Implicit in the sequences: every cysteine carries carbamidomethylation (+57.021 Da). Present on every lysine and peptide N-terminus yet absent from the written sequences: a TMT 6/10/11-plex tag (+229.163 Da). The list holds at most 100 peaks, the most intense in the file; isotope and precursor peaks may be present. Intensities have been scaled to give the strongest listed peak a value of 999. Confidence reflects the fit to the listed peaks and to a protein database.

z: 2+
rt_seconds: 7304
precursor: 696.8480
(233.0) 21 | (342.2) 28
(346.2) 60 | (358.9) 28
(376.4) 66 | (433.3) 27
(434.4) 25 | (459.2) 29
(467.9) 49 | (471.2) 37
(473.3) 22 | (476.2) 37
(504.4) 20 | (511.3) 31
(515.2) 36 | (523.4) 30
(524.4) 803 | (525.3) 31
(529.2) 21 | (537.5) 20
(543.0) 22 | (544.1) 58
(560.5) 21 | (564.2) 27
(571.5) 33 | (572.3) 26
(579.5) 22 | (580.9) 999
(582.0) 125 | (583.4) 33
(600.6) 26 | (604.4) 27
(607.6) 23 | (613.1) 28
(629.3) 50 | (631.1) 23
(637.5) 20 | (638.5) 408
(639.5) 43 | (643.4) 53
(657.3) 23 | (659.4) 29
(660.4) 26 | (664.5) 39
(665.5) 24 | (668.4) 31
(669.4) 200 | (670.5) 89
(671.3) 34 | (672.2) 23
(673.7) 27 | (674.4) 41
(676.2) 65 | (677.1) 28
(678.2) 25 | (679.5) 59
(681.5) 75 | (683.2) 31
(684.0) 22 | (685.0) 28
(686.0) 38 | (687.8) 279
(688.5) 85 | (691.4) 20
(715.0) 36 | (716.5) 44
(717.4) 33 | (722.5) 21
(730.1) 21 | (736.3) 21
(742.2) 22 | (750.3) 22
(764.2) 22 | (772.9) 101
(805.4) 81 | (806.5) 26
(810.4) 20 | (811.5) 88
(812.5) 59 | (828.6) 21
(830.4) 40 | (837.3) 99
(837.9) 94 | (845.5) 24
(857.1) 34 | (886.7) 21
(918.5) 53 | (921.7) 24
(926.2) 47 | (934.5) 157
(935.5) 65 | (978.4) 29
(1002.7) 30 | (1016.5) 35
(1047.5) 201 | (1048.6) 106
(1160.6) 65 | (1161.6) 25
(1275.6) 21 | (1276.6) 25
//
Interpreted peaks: y3 +LDV (346.2), b6 (805.4), b7 +E (934.5), b8 +I (1047.5), b9 +L (1160.6), b10 +D (1275.6), a3 (476.2), parent-H2O++ (687.8), b6 isotope (806.5), b7 isotope (935.5), b8 isotope (1048.6), b9 isotope (1161.6)
First choice: CGGTAEEILDV
Est. probability: 90%
Alternative assignments: none found
Calculated monoisotopic mass: 1391.6805 Da
Precursor error: +0.7 ppm
Matched intensity: 17%
Neutral mass: 1391.681 Da
Order taken from the database: C1-E6

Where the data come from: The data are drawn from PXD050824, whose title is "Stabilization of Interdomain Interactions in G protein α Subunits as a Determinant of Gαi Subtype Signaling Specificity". The sample analysed here came from Homo sapiens. Digested with trypsin. Instrument: Orbitrap Fusion; fragmentation: CID. Fragment m/z values are accurate only to about 0.5.